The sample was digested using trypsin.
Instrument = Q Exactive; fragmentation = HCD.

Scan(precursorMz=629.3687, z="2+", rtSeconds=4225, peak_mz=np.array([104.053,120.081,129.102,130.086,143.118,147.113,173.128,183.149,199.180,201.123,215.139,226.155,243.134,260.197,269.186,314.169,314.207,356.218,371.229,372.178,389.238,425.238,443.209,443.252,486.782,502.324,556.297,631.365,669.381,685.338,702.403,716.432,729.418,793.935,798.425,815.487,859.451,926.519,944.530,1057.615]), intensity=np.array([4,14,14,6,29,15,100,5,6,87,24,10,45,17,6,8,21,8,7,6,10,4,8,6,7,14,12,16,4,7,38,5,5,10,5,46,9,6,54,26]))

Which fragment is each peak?
y1 147.113, y2 260.197, y3 389.238, y4 502.324, y5 631.365, y6 702.403, y7 815.487, y8 944.530, y9 1057.615, b2 201.123, b3 314.207, b4 443.252, y1-H2O 129.102, y1-NH3 130.086, y3-H2O 371.229, y8-H2O 926.519, b4-H2O 425.238, a2 173.128, internal-IE-CO 215.139, internal-IE 243.134, internal-ELA 314.169, internal-LIE 356.218, internal-ELE 372.178

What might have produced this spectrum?
1. SLIELAELEIK	firm, 99%

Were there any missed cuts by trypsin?
Zero missed sites.

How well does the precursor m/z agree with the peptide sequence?
theoretical_mz=629.3687; error=+0.1 ppm.

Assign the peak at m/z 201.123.
You are looking at b2 at m/z 201.123, which corresponds to the first 2 residues (SL), charge 1+.